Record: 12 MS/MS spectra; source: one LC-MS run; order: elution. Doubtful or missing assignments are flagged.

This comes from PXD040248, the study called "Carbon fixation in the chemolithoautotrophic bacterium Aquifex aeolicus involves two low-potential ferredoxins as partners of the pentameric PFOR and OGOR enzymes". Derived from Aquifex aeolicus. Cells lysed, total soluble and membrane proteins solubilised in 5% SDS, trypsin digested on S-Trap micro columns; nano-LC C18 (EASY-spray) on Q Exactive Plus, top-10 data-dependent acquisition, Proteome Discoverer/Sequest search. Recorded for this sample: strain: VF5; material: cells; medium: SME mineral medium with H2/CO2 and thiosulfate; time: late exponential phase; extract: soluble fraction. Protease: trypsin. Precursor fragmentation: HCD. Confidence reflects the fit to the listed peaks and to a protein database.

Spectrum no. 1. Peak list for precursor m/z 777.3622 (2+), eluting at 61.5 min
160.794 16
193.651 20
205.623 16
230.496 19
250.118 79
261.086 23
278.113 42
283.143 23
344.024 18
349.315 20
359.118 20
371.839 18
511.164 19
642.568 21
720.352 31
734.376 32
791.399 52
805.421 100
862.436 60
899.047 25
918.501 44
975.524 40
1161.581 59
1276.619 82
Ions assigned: no assignments
Sequence: unidentified

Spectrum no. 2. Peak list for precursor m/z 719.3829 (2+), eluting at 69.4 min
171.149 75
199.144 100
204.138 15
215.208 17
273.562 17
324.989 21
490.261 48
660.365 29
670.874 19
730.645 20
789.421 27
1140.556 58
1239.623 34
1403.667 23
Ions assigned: 199.144 b2, 171.149 a2, 1140.556 y12, 490.261 y6, 1239.623 y13, 660.365 y8
Sequence: VVVSTYQ[Deamidated]AVSGAGAK
Certainty: fairly high, 90%

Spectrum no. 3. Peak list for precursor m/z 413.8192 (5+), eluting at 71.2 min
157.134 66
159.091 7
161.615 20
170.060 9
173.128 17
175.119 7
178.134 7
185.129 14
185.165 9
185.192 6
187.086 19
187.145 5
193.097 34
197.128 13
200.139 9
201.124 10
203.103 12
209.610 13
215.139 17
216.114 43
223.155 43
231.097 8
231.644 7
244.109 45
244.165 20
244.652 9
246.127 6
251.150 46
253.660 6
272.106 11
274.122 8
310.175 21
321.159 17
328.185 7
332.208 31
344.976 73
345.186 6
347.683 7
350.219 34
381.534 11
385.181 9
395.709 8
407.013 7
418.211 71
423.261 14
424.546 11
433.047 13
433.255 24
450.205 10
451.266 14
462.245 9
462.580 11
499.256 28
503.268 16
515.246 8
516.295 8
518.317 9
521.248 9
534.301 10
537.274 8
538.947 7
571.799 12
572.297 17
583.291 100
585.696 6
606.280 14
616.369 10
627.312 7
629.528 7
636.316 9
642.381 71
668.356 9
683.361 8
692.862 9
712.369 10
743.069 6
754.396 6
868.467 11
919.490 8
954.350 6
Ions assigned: 418.211 y3, 251.150 b2, 223.155 a2, 350.219 b3, 332.208 b3-H2O, 433.255 b4-H2O, 321.159 y2, 503.268 y8++, 451.266 b4, 209.610 y3++, 571.799 y9++, 381.534 y9+++, 424.546 y10+++, 868.467 y7, 534.301 b5-H2O, 692.862 y11++, 462.245 b8++, 636.316 y10++, 668.356 y5, 627.312 y10-H2O++
Sequence: HIVTTEIEHHSILHPC[Propionamide]K
Certainty: medium, 75%

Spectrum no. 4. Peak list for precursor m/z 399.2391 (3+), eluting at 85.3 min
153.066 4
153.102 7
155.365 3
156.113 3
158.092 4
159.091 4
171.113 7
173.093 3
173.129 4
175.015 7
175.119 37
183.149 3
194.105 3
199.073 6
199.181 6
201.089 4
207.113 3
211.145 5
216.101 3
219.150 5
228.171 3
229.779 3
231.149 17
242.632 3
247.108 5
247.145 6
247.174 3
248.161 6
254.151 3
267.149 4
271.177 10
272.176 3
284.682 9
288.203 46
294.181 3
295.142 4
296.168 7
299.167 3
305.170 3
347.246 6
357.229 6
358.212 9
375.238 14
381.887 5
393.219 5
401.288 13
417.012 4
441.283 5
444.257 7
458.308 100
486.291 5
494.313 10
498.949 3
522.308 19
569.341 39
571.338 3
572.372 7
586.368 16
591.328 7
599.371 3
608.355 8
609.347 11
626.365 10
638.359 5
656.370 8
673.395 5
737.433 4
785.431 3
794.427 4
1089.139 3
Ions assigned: 458.308 y4, 288.203 y2, 569.341 y5-NH3, 175.119 y1, 522.308 b4, 586.368 y5, 375.238 b3, 401.288 y3, 609.347 b5, 271.177 y2-NH3, 494.313 a4, 358.212 b3-NH3, 656.370 y6-NH3, 171.113 internal-GI, 296.168 b5-H2O++, 591.328 b5-H2O, 347.246 a3, 357.229 b3-H2O, 247.145 internal-VF, 673.395 y6, 219.150 internal-VF-CO, 211.145 b2-NH3, 441.283 y4-NH3, 158.092 y1-NH3, 794.427 b7, 295.142 internal-FF, 267.149 internal-FF-CO, 305.170 b5++, 228.171 b2
Sequence: KVFFSQGILR picked at isotope +1
Certainty: high, 99%

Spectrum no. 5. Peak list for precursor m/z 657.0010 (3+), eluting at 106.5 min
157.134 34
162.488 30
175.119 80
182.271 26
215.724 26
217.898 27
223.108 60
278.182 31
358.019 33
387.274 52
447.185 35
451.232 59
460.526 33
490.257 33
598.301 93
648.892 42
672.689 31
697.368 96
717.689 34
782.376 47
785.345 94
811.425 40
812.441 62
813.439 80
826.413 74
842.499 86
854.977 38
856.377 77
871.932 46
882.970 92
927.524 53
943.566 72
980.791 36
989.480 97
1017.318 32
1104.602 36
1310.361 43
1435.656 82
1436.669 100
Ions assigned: 1436.669 y11 13C, 989.480 y7, 697.368 y5, 598.301 y4, 1435.656 y11, 175.119 y1, 826.413 y6, 451.232 y3, 782.376 y12++, 447.185 internal-PGYE
Sequence: KYIKPGYEYEVFFER picked at isotope +1
Certainty: high, 99%

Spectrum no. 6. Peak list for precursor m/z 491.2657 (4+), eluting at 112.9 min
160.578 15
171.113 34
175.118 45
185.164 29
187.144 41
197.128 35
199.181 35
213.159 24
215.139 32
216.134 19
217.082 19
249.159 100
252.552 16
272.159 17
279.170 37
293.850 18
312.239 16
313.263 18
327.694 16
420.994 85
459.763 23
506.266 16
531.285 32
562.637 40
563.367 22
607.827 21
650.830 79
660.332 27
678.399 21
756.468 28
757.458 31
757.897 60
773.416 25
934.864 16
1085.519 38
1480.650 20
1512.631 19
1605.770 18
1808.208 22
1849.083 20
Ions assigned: 249.159 a2, 650.830 y10++, 757.897 y12++, 175.118 y1, 1085.519 y8, 563.367 y4, 678.399 y5, 272.159 internal-GIT
Sequence: YIGITISKEDYDFIKR picked at isotope +1
Certainty: fairly high, 90%

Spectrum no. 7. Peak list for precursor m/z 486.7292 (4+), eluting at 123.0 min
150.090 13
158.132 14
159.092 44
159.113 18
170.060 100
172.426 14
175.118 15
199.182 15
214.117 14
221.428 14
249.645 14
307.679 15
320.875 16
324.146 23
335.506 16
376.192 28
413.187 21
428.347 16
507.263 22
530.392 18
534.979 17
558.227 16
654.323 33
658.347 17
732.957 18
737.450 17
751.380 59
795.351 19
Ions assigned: 751.380 y6, 159.092 imm W, 654.323 y5, 376.192 y6++, 507.263 y4, 413.187 b3-NH3
Sequence: WDKEYFWHPFTQMK picked at isotope +1
Certainty: low, 60%

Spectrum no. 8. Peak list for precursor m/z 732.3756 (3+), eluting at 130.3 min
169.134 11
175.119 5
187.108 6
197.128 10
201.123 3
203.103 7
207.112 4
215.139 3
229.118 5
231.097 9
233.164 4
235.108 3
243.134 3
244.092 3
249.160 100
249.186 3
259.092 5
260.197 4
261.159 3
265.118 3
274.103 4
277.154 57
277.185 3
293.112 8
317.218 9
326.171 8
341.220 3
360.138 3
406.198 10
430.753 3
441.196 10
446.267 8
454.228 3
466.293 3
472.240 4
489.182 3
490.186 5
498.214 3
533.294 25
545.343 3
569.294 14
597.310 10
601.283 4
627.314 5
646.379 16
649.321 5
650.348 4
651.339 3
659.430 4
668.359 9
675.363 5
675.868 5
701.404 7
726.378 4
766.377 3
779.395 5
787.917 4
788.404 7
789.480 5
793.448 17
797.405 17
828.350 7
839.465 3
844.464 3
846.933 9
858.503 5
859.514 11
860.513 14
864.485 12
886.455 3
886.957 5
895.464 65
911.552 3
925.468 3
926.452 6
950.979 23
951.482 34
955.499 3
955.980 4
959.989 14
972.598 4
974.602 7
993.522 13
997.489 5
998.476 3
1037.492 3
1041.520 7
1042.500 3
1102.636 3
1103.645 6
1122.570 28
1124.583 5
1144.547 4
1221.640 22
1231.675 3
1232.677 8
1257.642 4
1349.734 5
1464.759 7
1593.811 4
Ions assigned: 249.160 a2, 895.464 y16++, 277.154 b2, 951.482 y17-NH3++, 1122.570 y10, 533.294 y5, 950.979 y17-H2O++, 1221.640 y11, 793.448 y7, 797.405 y14++, 646.379 y6, 959.989 y17++, 569.294 internal-PVEDK, 993.522 y9, 864.485 y8, 169.134 internal-PV-CO, 597.310 y16+++, 406.198 b3, 441.196 internal-PVED, 197.128 internal-PV, 668.359 internal-PVEDKV, 846.933 y15++, 231.097 internal-EE-CO, 317.218 y3, 293.112 internal-YE, 326.171 internal-EPV, 446.267 y4, 788.404 y14-H2O++, 1041.520 y18++, 1464.759 y13, 1349.734 y12, 886.957 y16-NH3++, 229.118 internal-VE, 259.092 internal-EE, 472.240 internal-VEDK, 726.378 prec-H2O+++, 260.197 y2, 1593.811 y14, 233.164 internal-FI-CO, 274.103 internal-SEG, 265.118 internal-YE-CO, 766.377 b13-H2O++, 261.159 internal-FI, 201.123 internal-IS, 886.455 y16-H2O++
Sequence: LYEPVEDKVEEAFISEGIK
Certainty: high, 99%

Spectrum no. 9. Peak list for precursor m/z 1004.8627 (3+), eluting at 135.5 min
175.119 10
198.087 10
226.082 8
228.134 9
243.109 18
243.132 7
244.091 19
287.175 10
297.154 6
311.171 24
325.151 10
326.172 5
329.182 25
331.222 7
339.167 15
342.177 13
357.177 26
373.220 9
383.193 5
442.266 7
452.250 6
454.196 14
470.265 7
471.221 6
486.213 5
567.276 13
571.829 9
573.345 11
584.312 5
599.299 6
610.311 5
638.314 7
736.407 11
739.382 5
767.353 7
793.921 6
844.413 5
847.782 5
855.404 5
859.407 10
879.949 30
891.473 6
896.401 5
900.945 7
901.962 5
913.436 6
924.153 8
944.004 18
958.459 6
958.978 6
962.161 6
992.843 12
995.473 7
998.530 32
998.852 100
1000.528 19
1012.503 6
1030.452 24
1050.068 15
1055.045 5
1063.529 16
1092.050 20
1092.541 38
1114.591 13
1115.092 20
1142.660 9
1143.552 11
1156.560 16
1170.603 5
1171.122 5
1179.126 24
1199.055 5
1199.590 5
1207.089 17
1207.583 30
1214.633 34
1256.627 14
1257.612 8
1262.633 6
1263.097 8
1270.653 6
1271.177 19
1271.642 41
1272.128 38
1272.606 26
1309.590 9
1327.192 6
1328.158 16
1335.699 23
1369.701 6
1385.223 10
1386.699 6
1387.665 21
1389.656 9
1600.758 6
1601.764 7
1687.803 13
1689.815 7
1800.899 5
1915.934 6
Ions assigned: 998.852 prec-NH3+++, 1214.633 y21++, 998.530 prec-H2O+++, 879.949 y15++, 1179.126 y20++, 1335.699 y23++, 1115.092 y19++ 13C, 1271.177 y22++, 1000.528 y17++, 243.109 b2, 944.004 y16++, 1050.068 y18++, 454.196 b4-NH3, 567.276 b5-NH3, 342.177 b3, 1114.591 y19++, 573.345 y4, 736.407 y12++, 1385.223 y24++, 325.151 b3-NH3, 175.119 y1, 287.175 y4++, 571.829 y9++, 1142.660 y9, 226.082 b2-NH3, 767.353 b7-NH3, 331.222 y2, 995.473 b9-NH3, 638.314 b6-NH3, 243.132 internal-EL, 1327.192 y23-NH3++, 1012.503 b9, 913.436 b8, 471.221 b4, 793.921 y13++, 1170.603 y20-NH3++, 896.401 b8-NH3, 584.312 b5
Sequence: QNVELAEEVIKGDDTIDLLEVDIERR picked at isotope +1
Certainty: fairly high, 90%

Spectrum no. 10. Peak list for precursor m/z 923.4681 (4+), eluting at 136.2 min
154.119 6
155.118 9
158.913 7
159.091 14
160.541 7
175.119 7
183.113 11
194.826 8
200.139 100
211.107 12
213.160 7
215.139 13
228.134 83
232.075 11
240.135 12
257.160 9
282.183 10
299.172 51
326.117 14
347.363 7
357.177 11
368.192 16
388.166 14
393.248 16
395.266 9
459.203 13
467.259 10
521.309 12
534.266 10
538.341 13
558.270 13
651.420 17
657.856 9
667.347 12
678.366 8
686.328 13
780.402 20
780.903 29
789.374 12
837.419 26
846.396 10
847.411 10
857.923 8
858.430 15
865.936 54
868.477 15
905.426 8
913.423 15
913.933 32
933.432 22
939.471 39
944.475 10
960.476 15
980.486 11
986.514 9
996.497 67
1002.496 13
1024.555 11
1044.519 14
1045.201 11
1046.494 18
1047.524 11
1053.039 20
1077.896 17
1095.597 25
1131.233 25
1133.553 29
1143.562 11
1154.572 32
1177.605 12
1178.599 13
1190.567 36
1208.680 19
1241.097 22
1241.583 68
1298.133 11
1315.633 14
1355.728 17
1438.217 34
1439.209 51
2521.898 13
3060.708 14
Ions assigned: 200.139 a2, 228.134 b2, 996.497 y16++, 865.936 y14++, 299.172 b3, 939.471 y15++, 1190.567 y19++, 1438.217 y24++, 1154.572 y30+++, 780.903 y12++ 13C, 837.419 y13++, 1095.597 b11, 1241.097 y20++, 1053.039 y17++, 780.402 y12++, 1208.680 b12, 393.248 y3, 1044.519 y27+++, 159.091 imm W, 388.166 internal-C[Carbamidomethyl]LN, 459.203 b4, 686.328 b7, 558.270 b5, 215.139 internal-IT, 1178.599 y9 13C, 667.347 y10++, 1177.605 y9, 521.309 y4, 211.107 b2-NH3, 1024.555 b10, 232.075 internal-AC[Carbamidomethyl], 282.183 internal-PLA, 395.266 internal-PLAI, 257.160 internal-GAK
Sequence: NLAC[Carbamidomethyl]VGAKPLAITDC[Carbamidomethyl]LNFGNPERPEIMWQFVK picked at isotope +2
Certainty: high, 99%

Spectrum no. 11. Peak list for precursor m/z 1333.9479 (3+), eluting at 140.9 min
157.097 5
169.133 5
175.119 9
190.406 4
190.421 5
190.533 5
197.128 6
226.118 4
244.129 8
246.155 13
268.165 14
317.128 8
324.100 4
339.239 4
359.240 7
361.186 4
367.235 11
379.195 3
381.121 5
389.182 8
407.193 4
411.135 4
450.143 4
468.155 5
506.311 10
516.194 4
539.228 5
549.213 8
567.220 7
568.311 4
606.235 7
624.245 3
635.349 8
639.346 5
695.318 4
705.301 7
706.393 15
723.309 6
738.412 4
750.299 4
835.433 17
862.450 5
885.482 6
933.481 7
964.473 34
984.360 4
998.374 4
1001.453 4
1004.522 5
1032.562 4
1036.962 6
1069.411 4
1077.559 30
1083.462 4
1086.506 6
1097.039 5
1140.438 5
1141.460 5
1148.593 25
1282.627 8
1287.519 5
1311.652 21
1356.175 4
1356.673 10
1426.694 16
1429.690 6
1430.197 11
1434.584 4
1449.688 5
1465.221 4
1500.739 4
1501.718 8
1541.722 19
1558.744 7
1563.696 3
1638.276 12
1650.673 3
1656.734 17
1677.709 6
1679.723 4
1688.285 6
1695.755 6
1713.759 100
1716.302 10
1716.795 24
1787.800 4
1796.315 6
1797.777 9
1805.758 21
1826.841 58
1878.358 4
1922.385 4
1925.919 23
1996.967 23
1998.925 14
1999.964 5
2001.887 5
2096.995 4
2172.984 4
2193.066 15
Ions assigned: 1713.759 y15, 1826.841 y16, 964.473 y8, 1077.559 y9, 1148.593 y10, 1716.795 y31++ 13C, 1925.919 y17, 1996.967 y18, 1311.652 y11, 1805.758 b16, 1541.722 y13, 1656.734 y14, 835.433 y7, 1426.694 y12, 2193.066 y20, 706.393 y6, 268.165 internal-PVA, 246.155 y2, 1638.276 y29++, 1430.197 y25++ 13C, 367.235 internal-PVAV, 506.311 y4, 1716.302 y31++, 1356.673 y24++ 13C, 175.119 y1, 317.128 internal-C[Carbamidomethyl]GV, 244.129 b3, 389.182 b4-H2O, 549.213 b5-H2O, 1282.627 y23++, 635.349 y5, 705.301 b7-H2O, 359.240 y3, 606.235 b6-H2O, 567.220 b5, 1796.315 y32++, 1677.709 b15, 197.128 internal-PV, 1036.962 b19++, 723.309 b7, 1429.690 y25++, 1086.506 b20++, 1695.755 y15-H2O, 1097.039 y20++, 468.155 internal-SYC[Carbamidomethyl]G, 539.228 a5, 157.097 b2, 2001.887 b18, 1140.438 b11, 169.133 internal-PV-CO, 381.121 internal-YC[Carbamidomethyl]G, 1287.519 b12, 324.100 internal-YC[Carbamidomethyl], 998.374 b9, 1787.800 y32-NH3++, 226.118 b3-H2O, 1356.175 y24++, 1500.739 y27++, 1465.221 y26++, 695.318 a7, 411.135 internal-SYC[Carbamidomethyl], 1434.584 b13, 1001.453 b18++, 407.193 b4, 1069.411 b10, 624.245 b6, 379.195 a4
Sequence: GVSYC[Carbamidomethyl]GVC[Carbamidomethyl]DAAFFKDQPVAVIGDDDYAIEEAEFIAR picked at isotope +2
Certainty: high, 99%

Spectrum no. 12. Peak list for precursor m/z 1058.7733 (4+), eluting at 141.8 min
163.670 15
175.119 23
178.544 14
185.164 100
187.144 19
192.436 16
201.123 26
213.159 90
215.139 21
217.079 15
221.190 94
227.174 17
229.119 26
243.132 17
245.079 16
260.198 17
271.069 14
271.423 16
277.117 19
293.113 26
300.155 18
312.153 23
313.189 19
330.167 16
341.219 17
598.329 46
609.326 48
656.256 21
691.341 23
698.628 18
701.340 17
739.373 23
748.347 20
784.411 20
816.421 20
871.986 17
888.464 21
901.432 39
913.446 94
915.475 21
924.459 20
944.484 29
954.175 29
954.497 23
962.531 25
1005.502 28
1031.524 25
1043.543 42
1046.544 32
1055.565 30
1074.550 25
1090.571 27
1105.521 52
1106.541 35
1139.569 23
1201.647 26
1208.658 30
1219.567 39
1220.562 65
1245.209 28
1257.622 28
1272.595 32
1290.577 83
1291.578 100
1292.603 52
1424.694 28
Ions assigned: 185.164 a2, 1291.578 y11, 213.159 b2, 1220.562 y10, 1292.603 y22-NH3++, 1105.521 y9, 609.326 y5, 1043.543 b10, 901.432 y7, 944.484 b9, 691.341 b6, 312.153 internal-LDT-H2O, 748.347 b7, 300.155 internal-LAD, 260.198 y2, 330.167 internal-LDT
Sequence: VLADYEGPVVITEDKVIYFTDELDTLAN[Deamidated]GFYEGEYIK picked at isotope +2
Certainty: fairly high, 85%